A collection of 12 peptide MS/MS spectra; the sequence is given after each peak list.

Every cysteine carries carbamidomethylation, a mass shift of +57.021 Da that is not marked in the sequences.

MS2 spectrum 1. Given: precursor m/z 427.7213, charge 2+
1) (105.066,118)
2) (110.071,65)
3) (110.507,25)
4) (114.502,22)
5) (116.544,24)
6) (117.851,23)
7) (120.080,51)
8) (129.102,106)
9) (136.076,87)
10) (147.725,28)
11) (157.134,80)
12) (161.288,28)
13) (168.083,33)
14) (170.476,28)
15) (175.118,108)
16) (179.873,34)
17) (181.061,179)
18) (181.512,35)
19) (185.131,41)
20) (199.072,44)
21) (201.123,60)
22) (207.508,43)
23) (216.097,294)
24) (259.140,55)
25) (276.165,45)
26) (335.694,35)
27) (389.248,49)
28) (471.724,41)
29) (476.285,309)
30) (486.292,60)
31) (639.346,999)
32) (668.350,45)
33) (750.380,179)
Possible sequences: {"SQYSLTR": "99%"}
Precursor mass error: -1.6 ppm | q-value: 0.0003 | Organism: Homo sapiens
Explained peaks:
136.076: immonium Y
175.118: y1
199.072: b2-NH3
201.123: internal SL
216.097: b2
259.140: y2-NH3
276.165: y2
389.248: y3
476.285: y4
639.346: y5
750.380: y6-NH3

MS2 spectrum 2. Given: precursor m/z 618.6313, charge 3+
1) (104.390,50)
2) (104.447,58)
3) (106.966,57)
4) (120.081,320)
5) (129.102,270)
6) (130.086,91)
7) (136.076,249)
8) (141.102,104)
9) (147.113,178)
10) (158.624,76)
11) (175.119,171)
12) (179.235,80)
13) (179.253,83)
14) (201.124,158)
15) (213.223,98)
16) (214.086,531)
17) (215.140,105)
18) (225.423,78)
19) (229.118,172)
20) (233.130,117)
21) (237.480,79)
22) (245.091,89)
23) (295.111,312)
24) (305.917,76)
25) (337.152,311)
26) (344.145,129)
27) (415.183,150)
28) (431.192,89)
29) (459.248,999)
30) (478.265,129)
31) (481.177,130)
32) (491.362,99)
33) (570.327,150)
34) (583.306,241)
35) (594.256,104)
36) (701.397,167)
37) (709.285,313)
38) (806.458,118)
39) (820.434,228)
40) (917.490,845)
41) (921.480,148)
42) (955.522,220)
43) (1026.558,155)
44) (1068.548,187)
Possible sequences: {"FM(ox)ADIDLDPGCTLNKK": "90%"}
Precursor mass error: +1.2 ppm | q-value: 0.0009 | Organism: Homo sapiens
Explained peaks:
120.081: immonium F
129.102: y1-H2O
130.086: y1-NH3
147.113: y1
201.124: internal DI-CO
215.140: internal TL
229.118: internal DI
295.111: b2
344.145: internal DID
415.183: internal ADID
459.248: y8 2+
481.177: b4
594.256: b5
709.285: b6
820.434: y7
917.490: y8

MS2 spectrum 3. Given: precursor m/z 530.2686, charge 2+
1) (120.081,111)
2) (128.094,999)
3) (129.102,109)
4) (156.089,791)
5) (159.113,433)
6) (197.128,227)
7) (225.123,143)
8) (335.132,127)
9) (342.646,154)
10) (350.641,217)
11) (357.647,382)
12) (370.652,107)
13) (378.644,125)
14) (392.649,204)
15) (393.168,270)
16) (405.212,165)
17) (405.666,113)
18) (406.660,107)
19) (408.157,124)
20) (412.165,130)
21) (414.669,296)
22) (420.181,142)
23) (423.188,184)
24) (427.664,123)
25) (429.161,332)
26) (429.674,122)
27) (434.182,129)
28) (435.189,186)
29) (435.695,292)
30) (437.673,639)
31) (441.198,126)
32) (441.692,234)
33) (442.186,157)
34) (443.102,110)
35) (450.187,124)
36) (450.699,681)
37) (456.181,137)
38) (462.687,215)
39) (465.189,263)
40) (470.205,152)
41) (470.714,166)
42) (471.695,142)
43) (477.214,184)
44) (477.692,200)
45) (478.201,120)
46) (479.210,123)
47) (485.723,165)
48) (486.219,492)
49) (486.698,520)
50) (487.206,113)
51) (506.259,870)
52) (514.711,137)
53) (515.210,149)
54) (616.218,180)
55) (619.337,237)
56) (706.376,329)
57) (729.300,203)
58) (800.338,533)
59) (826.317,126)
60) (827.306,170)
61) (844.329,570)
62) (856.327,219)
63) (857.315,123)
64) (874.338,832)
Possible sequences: {"(pyro)-QLESITTER": "90%"}
Precursor mass error: -1.7 ppm | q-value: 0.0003 | Organism: Homo sapiens
Explained peaks:
197.128: a2
225.123: b2
405.212: y3
423.188: b4-H2O
441.198: b4
506.259: y4
619.337: y5
706.376: y6

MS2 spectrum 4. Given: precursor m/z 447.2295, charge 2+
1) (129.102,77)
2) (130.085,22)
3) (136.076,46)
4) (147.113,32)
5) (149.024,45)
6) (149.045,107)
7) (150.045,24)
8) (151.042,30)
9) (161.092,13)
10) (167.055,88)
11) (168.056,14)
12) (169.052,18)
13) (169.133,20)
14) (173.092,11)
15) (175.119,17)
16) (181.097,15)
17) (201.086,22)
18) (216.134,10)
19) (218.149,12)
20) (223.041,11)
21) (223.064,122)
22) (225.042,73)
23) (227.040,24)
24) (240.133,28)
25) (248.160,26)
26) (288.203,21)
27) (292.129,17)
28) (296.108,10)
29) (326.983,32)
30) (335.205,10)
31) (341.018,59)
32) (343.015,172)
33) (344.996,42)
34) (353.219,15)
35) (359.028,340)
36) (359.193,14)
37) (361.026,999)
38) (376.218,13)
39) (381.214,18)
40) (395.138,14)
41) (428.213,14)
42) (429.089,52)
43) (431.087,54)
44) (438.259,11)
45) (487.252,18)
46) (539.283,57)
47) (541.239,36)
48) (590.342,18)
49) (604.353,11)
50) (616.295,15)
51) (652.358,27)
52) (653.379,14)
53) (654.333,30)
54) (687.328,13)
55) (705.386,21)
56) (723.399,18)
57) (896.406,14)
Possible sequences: {"(pyro)-QKICYAK": "90%"}
Precursor mass error: -3.6 ppm | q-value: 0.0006 | Organism: Homo sapiens
Explained peaks:
129.102: y1-H2O
130.085: y1-NH3
136.076: immonium Y
147.113: y1
218.149: y2
240.133: b2
335.205: b3-H2O
353.219: b3
381.214: y3
541.239: y4
654.333: y5

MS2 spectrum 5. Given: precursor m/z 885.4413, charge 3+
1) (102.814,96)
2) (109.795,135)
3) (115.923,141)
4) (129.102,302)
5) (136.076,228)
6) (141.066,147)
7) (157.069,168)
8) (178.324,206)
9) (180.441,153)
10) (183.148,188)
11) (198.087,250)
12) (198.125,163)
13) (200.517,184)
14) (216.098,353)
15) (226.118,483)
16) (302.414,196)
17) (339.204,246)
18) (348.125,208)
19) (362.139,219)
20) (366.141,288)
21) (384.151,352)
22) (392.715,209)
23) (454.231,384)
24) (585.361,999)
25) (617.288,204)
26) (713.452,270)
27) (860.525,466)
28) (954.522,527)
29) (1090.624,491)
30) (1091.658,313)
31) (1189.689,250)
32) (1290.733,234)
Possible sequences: {"GGTNAEM(ox)APQIDYTVMVFKPIVEK": "90%"}
Precursor mass error: -4.2 ppm | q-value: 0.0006 | Organism: Homo sapiens
Explained peaks:
129.102: y1-H2O
136.076: immonium Y
198.087: b3-H2O
198.125: internal PQ-CO
216.098: b3
226.118: internal PQ
384.151: b5-NH3
454.231: internal PQID
585.361: y5
617.288: internal PQIDY
713.452: y6
860.525: y7
1090.624: y9
1189.689: y10
1290.733: y11

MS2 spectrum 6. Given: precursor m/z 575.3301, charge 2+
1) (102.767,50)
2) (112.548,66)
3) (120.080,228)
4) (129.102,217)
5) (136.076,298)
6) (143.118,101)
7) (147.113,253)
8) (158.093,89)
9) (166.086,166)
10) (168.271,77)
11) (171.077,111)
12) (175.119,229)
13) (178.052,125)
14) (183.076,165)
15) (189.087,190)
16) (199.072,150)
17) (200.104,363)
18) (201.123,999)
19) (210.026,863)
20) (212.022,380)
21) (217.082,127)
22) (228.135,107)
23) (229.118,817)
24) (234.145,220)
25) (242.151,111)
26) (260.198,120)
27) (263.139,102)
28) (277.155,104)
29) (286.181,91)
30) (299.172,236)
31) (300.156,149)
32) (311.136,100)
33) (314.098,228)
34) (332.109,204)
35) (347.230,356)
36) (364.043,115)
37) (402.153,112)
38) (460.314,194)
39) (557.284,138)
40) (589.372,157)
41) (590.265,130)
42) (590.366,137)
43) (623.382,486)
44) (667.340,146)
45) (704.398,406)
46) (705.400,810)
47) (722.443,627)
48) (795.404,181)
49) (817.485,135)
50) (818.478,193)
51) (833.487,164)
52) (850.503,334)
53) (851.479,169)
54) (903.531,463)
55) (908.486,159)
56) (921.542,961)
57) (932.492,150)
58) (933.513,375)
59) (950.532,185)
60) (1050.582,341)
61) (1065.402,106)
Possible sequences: {"VEAQVYILSK": "99%"}
Precursor mass error: +1.3 ppm | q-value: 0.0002 | Organism: Homo sapiens
Explained peaks:
129.102: y1-H2O
136.076: immonium Y
147.113: y1
200.104: internal AQ
201.123: a2
228.135: internal QV
229.118: b2
234.145: y2
263.139: internal VY
277.155: internal YI
299.172: internal AQV
300.156: b3
347.230: y3
460.314: y4
623.382: y5
722.443: y6
850.503: y7
903.531: y8-H2O
921.542: y8
1050.582: y9

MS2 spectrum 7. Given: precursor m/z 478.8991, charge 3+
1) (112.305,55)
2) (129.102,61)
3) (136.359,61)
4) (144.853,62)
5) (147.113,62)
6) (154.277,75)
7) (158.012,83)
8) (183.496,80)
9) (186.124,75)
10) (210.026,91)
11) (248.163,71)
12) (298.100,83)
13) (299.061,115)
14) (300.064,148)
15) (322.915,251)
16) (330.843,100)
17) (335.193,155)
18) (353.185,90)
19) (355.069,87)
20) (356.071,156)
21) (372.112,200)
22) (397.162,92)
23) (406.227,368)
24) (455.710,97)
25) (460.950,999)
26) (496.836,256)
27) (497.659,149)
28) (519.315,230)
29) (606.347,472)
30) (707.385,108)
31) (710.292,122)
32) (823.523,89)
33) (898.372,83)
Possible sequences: {"SSQHGGSSTSLASTK": "99%"}
Precursor mass error: +0.6 ppm | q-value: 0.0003 | Organism: Homo sapiens
Explained peaks:
129.102: y1-H2O
147.113: y1
248.163: y2
335.193: y3
406.227: y4
519.315: y5
606.347: y6
707.385: y7
710.292: b8-H2O
898.372: b10-H2O

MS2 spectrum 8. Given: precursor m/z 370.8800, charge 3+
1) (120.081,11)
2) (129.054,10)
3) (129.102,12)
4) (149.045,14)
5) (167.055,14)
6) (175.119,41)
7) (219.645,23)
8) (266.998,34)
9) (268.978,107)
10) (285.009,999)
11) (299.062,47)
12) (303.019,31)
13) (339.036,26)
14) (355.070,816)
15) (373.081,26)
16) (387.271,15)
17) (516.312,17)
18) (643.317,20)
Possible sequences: {"HKSIEEIVR": "90%"}
Precursor mass error: -1.0 ppm | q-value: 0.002 | Organism: Homo sapiens
Explained peaks:
175.119: y1
387.271: y3
516.312: y4

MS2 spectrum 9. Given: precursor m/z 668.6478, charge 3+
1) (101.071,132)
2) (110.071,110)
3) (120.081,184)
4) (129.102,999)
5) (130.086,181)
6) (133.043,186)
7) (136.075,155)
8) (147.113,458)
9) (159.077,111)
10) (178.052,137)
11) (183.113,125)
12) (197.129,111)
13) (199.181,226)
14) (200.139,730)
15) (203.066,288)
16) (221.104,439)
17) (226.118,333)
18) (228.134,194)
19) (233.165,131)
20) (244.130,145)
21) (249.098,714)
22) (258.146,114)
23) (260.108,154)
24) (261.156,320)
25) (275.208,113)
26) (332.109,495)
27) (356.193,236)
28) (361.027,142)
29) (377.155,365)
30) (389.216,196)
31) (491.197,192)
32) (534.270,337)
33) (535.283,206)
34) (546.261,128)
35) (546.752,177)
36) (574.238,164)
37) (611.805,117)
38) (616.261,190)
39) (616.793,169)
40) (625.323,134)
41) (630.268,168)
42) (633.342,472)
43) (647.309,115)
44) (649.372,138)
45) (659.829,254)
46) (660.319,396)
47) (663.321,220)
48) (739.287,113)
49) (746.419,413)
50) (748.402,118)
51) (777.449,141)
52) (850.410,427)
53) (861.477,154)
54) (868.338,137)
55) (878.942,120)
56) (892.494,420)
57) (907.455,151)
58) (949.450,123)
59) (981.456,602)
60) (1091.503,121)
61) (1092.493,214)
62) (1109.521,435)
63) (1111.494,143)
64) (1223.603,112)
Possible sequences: {"(pyro)-QHQNTM(ox)EDKFIVCLNK": "99%"}
Precursor mass error: -1.3 ppm | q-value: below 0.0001 | Organism: Homo sapiens
Explained peaks:
101.071: immonium Q
110.071: immonium H
120.081: immonium F
129.102: y1-H2O
130.086: y1-NH3
133.043: immonium C(cam)
147.113: y1
221.104: a2
244.130: y2-NH3
249.098: b2
261.156: y2
377.155: b3
491.197: b4
534.270: y4
574.238: b5-H2O
633.342: y5
739.287: b6
746.419: y6
868.338: b7

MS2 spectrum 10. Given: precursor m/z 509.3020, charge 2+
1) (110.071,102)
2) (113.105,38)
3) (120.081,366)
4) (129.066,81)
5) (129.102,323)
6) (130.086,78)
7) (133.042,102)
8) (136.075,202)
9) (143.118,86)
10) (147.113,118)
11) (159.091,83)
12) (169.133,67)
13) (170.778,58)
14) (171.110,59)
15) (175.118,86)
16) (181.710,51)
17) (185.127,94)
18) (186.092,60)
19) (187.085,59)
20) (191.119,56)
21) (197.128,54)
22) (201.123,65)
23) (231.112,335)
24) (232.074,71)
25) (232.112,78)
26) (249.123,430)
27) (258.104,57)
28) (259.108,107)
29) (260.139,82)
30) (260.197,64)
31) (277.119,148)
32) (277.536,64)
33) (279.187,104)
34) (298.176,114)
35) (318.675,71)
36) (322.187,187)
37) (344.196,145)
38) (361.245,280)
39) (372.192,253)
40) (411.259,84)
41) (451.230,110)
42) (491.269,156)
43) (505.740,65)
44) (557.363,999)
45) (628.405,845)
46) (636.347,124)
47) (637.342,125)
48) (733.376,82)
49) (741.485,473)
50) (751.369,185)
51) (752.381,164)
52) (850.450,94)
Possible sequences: {"EFIAPVTLK": "99%"}
Precursor mass error: -1.2 ppm | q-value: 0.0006 | Organism: Homo sapiens
Explained peaks:
120.081: immonium F
129.102: y1-H2O
130.086: y1-NH3
147.113: y1
169.133: internal PV-CO
185.127: internal IA
197.128: internal PV
201.123: internal VT
249.123: a2
259.108: b2-H2O
260.197: y2
277.119: b2
279.187: y5 2+
298.176: internal PVT
361.245: y3
372.192: b3-H2O
411.259: internal PVTL
557.363: y5
628.405: y6
741.485: y7

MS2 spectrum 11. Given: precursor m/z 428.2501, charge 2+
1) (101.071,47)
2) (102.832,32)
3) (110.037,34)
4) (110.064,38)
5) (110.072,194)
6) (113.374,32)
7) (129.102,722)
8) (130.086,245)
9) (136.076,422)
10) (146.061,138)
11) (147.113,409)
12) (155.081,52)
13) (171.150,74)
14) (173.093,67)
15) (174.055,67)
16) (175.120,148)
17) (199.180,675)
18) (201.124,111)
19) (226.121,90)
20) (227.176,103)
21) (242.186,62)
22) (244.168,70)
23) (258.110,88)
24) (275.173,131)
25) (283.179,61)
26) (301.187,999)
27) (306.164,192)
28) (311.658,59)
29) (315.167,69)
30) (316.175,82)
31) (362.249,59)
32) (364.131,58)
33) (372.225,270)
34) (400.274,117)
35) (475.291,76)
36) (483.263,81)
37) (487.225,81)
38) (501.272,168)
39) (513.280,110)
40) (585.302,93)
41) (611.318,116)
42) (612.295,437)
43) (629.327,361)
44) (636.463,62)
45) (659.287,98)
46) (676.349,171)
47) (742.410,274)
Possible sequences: {"LLQEAPGK": "99%"}
Precursor mass error: -0.6 ppm | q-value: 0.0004 | Organism: Homo sapiens
Explained peaks:
101.071: immonium Q
129.102: y1-H2O
130.086: y1-NH3
147.113: y1
155.081: internal PG
199.180: a2
226.121: internal APG
227.176: b2
258.110: internal QE
283.179: y3-H2O
301.187: y3
306.164: y6-H2O 2+
315.167: y6 2+
372.225: y4
501.272: y5
611.318: y6-H2O
612.295: y6-NH3
629.327: y6
742.410: y7

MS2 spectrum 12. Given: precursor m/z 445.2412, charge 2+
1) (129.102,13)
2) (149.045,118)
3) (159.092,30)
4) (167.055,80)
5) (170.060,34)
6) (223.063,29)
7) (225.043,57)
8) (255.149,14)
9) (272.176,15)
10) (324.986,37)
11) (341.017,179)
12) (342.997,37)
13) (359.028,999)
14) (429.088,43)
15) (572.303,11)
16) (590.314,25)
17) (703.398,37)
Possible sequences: {"WLENSLK": "90%"}
Precursor mass error: -3.0 ppm | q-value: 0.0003 | Organism: Homo sapiens
Explained peaks:
129.102: y1-H2O
159.092: immonium W
272.176: a2
572.303: y5-H2O
590.314: y5
703.398: y6

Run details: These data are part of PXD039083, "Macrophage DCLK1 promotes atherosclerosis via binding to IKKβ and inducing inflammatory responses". organism=Homo sapiens. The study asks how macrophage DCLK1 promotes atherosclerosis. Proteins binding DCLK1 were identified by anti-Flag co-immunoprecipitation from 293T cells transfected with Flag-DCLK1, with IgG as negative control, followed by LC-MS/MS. Recorded for this sample: strain: HEK293T; material: cell lysate immunoprecipitate; genotype: Flag-DCLK1 overexpression; extract: co-immunoprecipitation. Proteins were subjected to digestion with trypsin. Fragmentation by HCD; spectra measured on Q Exactive Plus.